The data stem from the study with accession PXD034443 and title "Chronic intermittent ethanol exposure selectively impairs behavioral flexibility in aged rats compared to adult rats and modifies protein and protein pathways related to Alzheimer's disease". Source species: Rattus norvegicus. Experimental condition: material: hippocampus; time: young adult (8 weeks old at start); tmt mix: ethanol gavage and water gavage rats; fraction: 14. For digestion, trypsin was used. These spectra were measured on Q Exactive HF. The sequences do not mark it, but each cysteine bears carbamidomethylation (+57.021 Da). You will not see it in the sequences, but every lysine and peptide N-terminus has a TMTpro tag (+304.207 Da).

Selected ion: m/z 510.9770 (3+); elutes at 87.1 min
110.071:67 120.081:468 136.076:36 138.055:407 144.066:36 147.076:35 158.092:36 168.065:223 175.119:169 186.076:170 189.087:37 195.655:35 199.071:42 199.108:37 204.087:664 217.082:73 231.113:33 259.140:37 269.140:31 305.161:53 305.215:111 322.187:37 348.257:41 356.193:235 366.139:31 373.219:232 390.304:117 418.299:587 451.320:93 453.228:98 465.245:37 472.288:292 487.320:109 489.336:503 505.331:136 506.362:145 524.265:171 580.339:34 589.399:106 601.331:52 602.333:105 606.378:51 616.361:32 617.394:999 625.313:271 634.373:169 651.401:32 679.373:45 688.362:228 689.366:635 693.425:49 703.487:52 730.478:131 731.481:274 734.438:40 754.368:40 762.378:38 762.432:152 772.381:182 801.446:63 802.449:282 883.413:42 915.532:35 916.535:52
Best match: LAQLLSEVPTR
Assignment confidence: 0.99
Close rivals: none close
Molecular formula: C62[13C]7H120N16[15N]2O20
Monoisotopic mass: 1529.9102 Da
Precursor error: -0.7 ppm
Backbone bonds with an ion: 9 of 10
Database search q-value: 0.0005
Precursor neutral mass: 1529.909 Da
Peak annotations:
110.071 67 n/a
120.081 468 n/a
136.076 36 n/a
138.055 407 n/a
144.066 36 n/a
147.076 35 n/a
158.092 36 y1-17
168.065 223 n/a
175.119 169 y1
186.076 170 n/a
189.087 37 n/a
195.655 35 n/a
199.071 42 n/a
199.108 37 n/a
204.087 664 n/a
217.082 73 n/a
231.113 33 n/a
259.140 37 y2-17
269.140 31 n/a
305.161 53 n/a
305.215 111 intact tag
322.187 37 n/a
348.257 41 n/a
356.193 235 y3-17
366.139 31 n/a
373.219 232 y3
390.304 117 a1
418.299 587 b1
451.320 93 n/a
453.228 98 n/a
465.245 37 n/a
472.288 292 y4
487.320 109 n/a
489.336 503 b2
505.331 136 n/a
506.362 145 n/a
524.265 171 n/a
580.339 34 n/a
589.399 106 a3
601.331 52 y5
602.333 105 n/a
606.378 51 n/a
616.361 32 n/a
617.394 999 b3
625.313 271 n/a
634.373 169 n/a
651.401 32 n/a
679.373 45 n/a
688.362 228 y6
689.366 635 n/a
693.425 49 n/a
703.487 52 n/a
730.478 131 b4
731.481 274 n/a
734.438 40 n/a
754.368 40 n/a
762.378 38 n/a
762.432 152 n/a
772.381 182 n/a
801.446 63 y7
802.449 282 n/a
883.413 42 n/a
915.532 35 n/a
916.535 52 n/a